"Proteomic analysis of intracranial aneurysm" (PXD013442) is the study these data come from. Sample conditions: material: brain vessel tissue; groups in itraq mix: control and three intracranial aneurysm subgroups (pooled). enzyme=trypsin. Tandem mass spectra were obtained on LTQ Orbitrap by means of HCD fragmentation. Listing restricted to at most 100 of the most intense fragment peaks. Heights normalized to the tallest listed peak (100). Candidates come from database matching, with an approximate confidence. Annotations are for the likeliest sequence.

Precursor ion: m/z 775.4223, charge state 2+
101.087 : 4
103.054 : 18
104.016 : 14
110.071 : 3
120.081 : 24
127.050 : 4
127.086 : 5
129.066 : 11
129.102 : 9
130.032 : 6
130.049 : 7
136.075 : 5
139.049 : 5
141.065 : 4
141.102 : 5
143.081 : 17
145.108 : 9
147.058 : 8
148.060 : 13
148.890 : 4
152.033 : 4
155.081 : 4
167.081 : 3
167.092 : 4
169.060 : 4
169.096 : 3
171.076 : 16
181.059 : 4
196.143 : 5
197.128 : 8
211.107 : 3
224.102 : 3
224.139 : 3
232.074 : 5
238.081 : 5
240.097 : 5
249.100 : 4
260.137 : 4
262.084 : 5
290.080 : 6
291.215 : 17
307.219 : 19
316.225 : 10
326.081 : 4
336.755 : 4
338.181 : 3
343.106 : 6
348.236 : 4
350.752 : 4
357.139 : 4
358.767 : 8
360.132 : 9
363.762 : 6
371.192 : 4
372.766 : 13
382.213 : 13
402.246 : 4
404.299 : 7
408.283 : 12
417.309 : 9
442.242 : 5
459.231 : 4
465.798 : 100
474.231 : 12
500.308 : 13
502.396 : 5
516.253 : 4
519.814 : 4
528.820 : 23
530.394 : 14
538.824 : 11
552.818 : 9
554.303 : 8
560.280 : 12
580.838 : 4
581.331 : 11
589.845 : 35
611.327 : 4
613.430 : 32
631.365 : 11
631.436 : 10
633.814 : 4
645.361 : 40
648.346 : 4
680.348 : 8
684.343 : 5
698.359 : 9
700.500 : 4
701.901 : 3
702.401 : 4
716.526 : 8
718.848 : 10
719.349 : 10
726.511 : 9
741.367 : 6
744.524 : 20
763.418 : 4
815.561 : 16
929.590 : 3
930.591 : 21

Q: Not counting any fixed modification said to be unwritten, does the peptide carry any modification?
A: Yes, report an iTRAQ 4-plex tag on the N-terminus, an iTRAQ 4-plex tag on K1 and propionamide on C7.

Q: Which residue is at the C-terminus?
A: That is glutamate (E).

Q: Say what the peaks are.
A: y1-H2O 130.049; intact tag 145.108; y1 148.060; int(C[Propionamide]GQ) 360.132; y3-H2O 371.192; b5^2 408.283; b1 417.309; b6^2 465.798; a2 502.396; b2 530.394; b7^2 552.818; b8^2 581.331; b3-H2O 613.430; b3 631.436; b9^2 645.361; b10^2 701.901; b10^2 isotope 702.401; a4 716.526; b4-H2O 726.511; b4 744.524; b5 815.561; b6 930.591

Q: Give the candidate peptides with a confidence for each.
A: [iTRAQ4plex]-K[iTRAQ4plex]ITIADC[Propionamide]GQLE [strong]

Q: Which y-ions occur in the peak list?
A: y1.

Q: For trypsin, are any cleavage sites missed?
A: The missed-cleavage count is 1, with no cut after K1.

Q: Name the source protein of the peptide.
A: Peptidyl-prolyl cis-trans isomerase A (PPIA, P62937), residues 155 to 165.

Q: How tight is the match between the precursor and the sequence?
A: The calculated m/z comes out at 775.4285, for an error of -8.0 ppm.